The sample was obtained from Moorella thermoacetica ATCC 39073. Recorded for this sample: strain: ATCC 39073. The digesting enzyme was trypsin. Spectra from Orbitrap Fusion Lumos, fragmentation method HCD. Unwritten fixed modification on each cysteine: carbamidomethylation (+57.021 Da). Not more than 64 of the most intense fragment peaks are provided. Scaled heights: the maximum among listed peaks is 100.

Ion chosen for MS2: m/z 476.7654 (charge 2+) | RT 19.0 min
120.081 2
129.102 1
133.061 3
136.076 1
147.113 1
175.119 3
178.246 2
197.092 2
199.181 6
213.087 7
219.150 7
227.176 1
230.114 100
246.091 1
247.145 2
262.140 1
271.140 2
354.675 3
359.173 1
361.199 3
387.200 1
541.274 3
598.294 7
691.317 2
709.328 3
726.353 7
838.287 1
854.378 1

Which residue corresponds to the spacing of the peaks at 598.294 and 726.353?
The spacing comes out at 128.059. That corresponds to glutamine (Q), residue mass 128.059.

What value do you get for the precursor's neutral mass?
Neutral mass = 2 × (m/z − 1.00728) = 951.516 Da.

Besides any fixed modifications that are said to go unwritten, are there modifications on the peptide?
No, none to report.

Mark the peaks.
{"y1+ +R": 175.119, "y3+ +PD": 387.200, "y5+ +PG": 541.274, "y5++": 271.140, "y6+ +G": 598.294, "y7+ +Q": 726.353, "b2+ +LI": 227.176, "y7-NH3+": 709.328, "y7-H2O++": 354.675, "a2+": 199.181}

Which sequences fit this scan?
{"LIQGPGPDR": "99%"}